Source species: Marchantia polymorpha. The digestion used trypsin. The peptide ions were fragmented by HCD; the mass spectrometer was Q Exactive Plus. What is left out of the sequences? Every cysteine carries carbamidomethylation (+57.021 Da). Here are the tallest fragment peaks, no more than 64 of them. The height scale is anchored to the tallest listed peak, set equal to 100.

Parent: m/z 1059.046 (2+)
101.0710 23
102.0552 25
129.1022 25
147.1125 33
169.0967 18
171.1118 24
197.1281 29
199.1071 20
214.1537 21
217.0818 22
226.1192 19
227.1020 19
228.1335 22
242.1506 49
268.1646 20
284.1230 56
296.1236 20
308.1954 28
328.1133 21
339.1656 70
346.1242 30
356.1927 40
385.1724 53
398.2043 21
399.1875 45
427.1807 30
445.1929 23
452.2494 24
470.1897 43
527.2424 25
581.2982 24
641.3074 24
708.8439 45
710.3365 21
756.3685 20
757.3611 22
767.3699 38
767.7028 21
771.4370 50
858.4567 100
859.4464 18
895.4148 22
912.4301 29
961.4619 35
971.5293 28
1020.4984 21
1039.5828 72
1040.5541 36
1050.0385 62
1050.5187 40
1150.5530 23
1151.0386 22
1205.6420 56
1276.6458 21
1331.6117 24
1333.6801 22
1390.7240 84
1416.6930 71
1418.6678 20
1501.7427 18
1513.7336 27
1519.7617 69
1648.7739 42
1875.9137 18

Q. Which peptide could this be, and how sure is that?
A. QLNLEEGGAFSISGPDEILK
Confidence: confident

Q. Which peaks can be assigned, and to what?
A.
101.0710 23 a1
102.0552 25 imm E
129.1022 25 y1-H2O
147.1125 33 y1
169.0967 18 unassigned
171.1118 24 unassigned
197.1281 29 unassigned
199.1071 20 unassigned
214.1537 21 a2
217.0818 22 unassigned
226.1192 19 unassigned
227.1020 19 unassigned
228.1335 22 internal LN
242.1506 49 b2
268.1646 20 unassigned
284.1230 56 unassigned
296.1236 20 unassigned
308.1954 28 unassigned
328.1133 21 unassigned
339.1656 70 b3-NH3
346.1242 30 unassigned
356.1927 40 b3
385.1724 53 unassigned
398.2043 21 unassigned
399.1875 45 unassigned
427.1807 30 unassigned
445.1929 23 unassigned
452.2494 24 b4-NH3
470.1897 43 unassigned
527.2424 25 unassigned
581.2982 24 b5-NH3
641.3074 24 unassigned
708.8439 45 unassigned
710.3365 21 b6-NH3
756.3685 20 unassigned
757.3611 22 unassigned
767.3699 38 b7-NH3
767.7028 21 unassigned
771.4370 50 y7
858.4567 100 y8
859.4464 18 unassigned
895.4148 22 b9-NH3
912.4301 29 b9
961.4619 35 unassigned
971.5293 28 y9
1020.4984 21 unassigned
1039.5828 72 unassigned
1040.5541 36 y10-H2O
1050.0385 62 p-H2O++
1050.5187 40 p-NH3++
1150.5530 23 unassigned
1151.0386 22 unassigned
1205.6420 56 y11
1276.6458 21 unassigned
1331.6117 24 unassigned
1333.6801 22 y13
1390.7240 84 y14
1416.6930 71 unassigned
1418.6678 20 unassigned
1501.7427 18 y15-H2O
1513.7336 27 unassigned
1519.7617 69 y15
1648.7739 42 y16
1875.9137 18 y18

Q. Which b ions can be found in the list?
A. b2, b3 and b9.

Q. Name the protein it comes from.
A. peptidylprolyl isomerase (AXG93_1406s1220, A0A176W0D8), residues 290 to 309.

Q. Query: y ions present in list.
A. y1, y7, y8, y9, y11, y13, y14, y15, y16 and y18.

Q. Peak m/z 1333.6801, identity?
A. You are looking at y13 at m/z 1333.6801, which corresponds to the last 13 residues (GAFSISGPDEILK), charge 1+.